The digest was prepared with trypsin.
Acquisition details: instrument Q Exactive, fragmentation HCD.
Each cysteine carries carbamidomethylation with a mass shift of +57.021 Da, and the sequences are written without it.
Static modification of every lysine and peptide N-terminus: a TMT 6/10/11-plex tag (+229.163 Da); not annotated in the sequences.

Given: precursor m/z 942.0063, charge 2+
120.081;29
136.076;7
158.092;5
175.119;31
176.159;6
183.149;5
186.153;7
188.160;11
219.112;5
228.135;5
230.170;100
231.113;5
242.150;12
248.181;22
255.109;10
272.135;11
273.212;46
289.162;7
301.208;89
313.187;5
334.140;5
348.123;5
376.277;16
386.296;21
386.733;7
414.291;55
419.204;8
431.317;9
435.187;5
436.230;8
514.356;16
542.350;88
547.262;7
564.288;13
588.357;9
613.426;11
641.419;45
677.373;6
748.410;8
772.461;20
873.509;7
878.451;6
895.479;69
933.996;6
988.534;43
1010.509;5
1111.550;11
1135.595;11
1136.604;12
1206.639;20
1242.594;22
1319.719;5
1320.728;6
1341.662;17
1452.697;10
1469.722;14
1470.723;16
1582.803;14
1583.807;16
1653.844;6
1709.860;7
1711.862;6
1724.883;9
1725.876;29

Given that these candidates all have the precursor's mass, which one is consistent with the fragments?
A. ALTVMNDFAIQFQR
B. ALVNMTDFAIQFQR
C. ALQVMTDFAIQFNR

Candidate C, ALQVMTDFAIQFNR. Totals of matched b and y ions: 5 for A, 5 for B and 23 for C.

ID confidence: near certain
Ion assignments: 120.08 (Imm-F); 158.09 (y1-NH3); 175.12 (y1); 219.11 (int(FA)); 228.14 (int(QV)); 230.17 (intact tag); 242.15 (int(LQ)); 272.14 (y2-NH3); 273.21 (a1); 289.16 (y2); 301.21 (b1); 313.19 (int(AIQ)); 334.14 (int(DFA)); 348.12 (int(MTD)); 386.30 (a2); 414.29 (b2); 419.20 (y3-NH3); 435.19 (int(TDFA)); 436.23 (y3); 514.36 (a3); 542.35 (b3); 547.26 (y4-NH3); 564.29 (y4); 613.43 (a4); 641.42 (b4); 677.37 (y5); 748.41 (y6); 772.46 (b5); 873.51 (b6); 878.45 (y7-NH3); 895.48 (y7); 988.53 (b7); 1010.51 (y8); 1111.55 (y9); 1135.60 (b8); 1136.60 (b8 13C); 1206.64 (b9); 1242.59 (y10); 1319.72 (b10); 1320.73 (b10 13C); 1341.66 (y11); 1452.70 (y12-NH3); 1469.72 (y12); 1470.72 (y12 13C); 1582.80 (y13); 1583.81 (y13 13C)